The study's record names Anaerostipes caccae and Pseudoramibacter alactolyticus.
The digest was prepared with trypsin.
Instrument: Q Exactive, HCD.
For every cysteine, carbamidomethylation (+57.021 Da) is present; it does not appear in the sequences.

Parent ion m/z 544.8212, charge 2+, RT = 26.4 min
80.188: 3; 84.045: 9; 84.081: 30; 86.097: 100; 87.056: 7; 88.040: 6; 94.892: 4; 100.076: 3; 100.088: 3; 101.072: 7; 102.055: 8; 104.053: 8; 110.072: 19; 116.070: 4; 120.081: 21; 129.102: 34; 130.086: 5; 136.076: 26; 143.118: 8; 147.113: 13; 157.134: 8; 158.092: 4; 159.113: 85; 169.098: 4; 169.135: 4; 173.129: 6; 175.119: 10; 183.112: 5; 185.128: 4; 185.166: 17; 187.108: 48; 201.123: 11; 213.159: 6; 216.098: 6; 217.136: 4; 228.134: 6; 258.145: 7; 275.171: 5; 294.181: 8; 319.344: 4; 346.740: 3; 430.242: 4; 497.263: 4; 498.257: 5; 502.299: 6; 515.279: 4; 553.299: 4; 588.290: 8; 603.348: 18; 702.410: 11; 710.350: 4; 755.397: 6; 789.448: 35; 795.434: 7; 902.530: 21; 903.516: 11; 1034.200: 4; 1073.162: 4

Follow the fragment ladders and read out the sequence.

With a charge of 2+, the precursor at m/z 544.8212 amounts to 1087.628 Da as a neutral molecule.

y series, C-terminal residue first, counted from water plus a proton (19.018):
y1 147.113: +128.095 = K
y2 275.171: +128.058 = Q
y4 502.299: +227.128 = possibly A + R, or L/I + N, or Q + V
y5 603.348: +101.049 = T
y6 702.410: +99.062 = V
y7 789.448: +87.038 = S
y8 902.530: +113.082 = L/I
From: last y ion; to: whole peptide (MH+); difference: 186.11 = possibly S + V

Putting the steps together: <gap 186.11>LSVT<gap 227.128>QK. This is not a full sequence. Leu and Ile weigh the same, so both are written L.

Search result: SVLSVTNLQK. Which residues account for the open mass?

186.11 Da is SV, whose residues add up to 186.100.
227.128 Da is NL, whose residues add up to 227.127.
Whole peptide: calculated 1087.624 Da, measured 1087.628.

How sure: secure, 99%
Assignments: 147.113 = y1, 275.171 = y2, 502.299 = y4, 603.348 = y5, 702.410 = y6, 789.448 = y7, 902.530 = y8, 187.108 = b2, 129.102 = y1-H2O, 130.086 = y1-NH3, 258.145 = y2-NH3, 169.098 = b2-H2O, 159.113 = a2, 173.129 = internal-LS-CO, 183.112 = internal-LS-H2O, 185.166 = internal-VL-CO, 201.123 = internal-LS, 213.159 = internal-VL, 216.098 = internal-TN, 228.134 = internal-NL, 84.045 = immonium Q-NH3, 84.081 = immonium K-NH3, 86.097 = immonium L/I, 87.056 = immonium N, 101.072 = immonium Q